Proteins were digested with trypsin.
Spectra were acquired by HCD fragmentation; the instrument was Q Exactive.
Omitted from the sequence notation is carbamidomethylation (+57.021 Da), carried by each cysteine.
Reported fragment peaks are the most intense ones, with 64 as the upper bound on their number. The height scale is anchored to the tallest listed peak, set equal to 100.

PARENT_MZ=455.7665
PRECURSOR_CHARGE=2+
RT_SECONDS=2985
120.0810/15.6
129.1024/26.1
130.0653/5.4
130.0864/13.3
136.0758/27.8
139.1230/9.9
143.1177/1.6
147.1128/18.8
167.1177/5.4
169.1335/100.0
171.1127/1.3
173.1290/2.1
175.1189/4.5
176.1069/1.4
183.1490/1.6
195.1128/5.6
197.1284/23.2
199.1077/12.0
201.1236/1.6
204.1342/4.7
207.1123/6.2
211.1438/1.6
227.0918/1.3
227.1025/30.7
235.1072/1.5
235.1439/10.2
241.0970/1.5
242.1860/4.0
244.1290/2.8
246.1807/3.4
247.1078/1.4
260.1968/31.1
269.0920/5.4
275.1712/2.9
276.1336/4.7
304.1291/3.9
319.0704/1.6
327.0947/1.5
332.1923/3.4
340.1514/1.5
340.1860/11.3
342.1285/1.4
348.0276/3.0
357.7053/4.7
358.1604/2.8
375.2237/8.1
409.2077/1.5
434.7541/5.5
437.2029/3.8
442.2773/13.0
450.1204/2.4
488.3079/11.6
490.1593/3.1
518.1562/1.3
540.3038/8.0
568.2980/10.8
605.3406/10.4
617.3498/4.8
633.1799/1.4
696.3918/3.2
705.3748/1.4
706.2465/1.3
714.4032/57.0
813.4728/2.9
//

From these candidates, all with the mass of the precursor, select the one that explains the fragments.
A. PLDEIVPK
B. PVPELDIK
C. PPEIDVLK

Choose B, PVPELDIK. Matches among the b and y ions: 4 for A, 9 for B and 4 for C.

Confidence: 99%
What each peak is: a2 (169.1335) | y6 (714.4032) | y2 (260.1968) | internal PE (227.1025) | y1-H2O (129.1024) | b2 (197.1284) | y1 (147.1128) | y1-NH3 (130.0864) | internal PE-CO (199.1077) | y4 (488.3079) | internal PEL (340.1860) | internal PELDI (568.2980) | y3 (375.2237) | y5 (617.3498) | y6^2 (357.7053) | y2-H2O (242.1860) | y6-H2O (696.3918) | y7 (813.4728) | internal ELD (358.1604) | internal ELD-H2O (340.1514)